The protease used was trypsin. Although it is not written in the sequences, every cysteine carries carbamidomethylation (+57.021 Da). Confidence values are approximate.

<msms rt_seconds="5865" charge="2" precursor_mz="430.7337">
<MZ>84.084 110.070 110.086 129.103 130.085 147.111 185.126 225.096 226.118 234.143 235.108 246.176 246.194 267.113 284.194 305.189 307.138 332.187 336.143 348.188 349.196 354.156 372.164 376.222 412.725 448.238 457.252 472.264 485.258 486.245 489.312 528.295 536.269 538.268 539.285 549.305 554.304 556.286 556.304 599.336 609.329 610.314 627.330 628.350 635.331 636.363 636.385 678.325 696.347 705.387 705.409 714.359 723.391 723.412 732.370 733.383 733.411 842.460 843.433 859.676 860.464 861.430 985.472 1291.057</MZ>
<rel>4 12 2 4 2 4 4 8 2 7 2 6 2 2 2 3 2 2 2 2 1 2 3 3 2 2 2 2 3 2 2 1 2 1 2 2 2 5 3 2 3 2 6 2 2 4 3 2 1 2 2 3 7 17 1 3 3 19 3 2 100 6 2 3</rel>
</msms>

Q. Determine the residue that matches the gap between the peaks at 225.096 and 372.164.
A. A residue mass of 147.068, that of phenylalanine (F), matches the observed gap of 147.068.

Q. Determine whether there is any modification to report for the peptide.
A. No reportable modification.

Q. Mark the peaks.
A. precursor 860.464; y7 723.412; immonium H 110.070; b2 225.096; y2 234.143; b6 627.330; b5 556.286; y6 636.363; y1 147.111; y1-H2O 129.103; b7 714.359; b4 485.258; b3 372.164; y4 376.222; y1-NH3 130.085; y5 489.312; y7-H2O 705.387; b3-H2O 354.156; a4 457.252; b7-H2O 696.347; b5-H2O 538.268; a5 528.295

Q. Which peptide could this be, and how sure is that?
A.
#1 HSFLAASK, 0.99

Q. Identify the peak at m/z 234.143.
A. The annotation at m/z 234.143 is y2, which stands for the last 2 residues (SK), charge 1+.